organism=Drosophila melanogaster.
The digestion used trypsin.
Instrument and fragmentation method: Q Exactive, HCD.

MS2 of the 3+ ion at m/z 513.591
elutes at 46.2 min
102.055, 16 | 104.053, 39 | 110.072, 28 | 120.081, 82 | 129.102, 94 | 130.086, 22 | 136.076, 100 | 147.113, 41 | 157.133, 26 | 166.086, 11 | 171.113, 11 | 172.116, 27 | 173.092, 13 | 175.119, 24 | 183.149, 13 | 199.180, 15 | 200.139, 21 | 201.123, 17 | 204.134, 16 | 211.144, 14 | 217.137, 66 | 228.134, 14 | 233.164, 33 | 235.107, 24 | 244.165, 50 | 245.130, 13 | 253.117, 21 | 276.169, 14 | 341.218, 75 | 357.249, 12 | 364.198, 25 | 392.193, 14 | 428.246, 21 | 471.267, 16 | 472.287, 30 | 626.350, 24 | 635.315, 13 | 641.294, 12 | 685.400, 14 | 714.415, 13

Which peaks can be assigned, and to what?
104.053,imm(M)
120.081,imm(F)
129.102,y1-H2O
130.086,y1-NH3
136.076,imm(Y)
147.113,y1
171.113,y3++
217.137,a2
244.165,y2
245.130,b2
276.169,int. FK
341.218,y3
392.193,b3
428.246,y4
626.350,y6
635.315,b5

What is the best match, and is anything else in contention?
MIFKDDYPTSPPK
Chance of being right: 0.99